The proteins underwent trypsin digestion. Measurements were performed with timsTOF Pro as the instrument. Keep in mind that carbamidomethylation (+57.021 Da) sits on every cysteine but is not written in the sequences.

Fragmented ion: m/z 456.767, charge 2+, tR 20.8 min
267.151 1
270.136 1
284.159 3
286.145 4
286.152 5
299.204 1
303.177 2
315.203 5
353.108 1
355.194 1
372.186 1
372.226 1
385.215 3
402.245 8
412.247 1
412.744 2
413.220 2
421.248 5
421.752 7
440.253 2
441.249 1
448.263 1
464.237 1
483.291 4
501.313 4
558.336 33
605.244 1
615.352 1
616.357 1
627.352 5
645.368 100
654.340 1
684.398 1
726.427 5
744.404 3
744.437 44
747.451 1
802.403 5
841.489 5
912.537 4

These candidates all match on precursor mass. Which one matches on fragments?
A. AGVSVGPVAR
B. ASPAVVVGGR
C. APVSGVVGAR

(C)
Matching the b and y ions to the spectrum gives 2 for A, 2 for B and 9 for C.

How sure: 0.99
Fragment assignments: 645.368 y7, 744.437 y8, 558.336 y6, 402.245 y4, 627.352 y7-18, 841.489 y9, 726.427 y8-18, 421.248 y9^2, 286.152 y3-17, 501.313 y5, 284.159 int. PVS, 385.215 y4-17, 303.177 y3, 440.253 int. PVSGV, 412.247 y9-18^2, 355.194 b4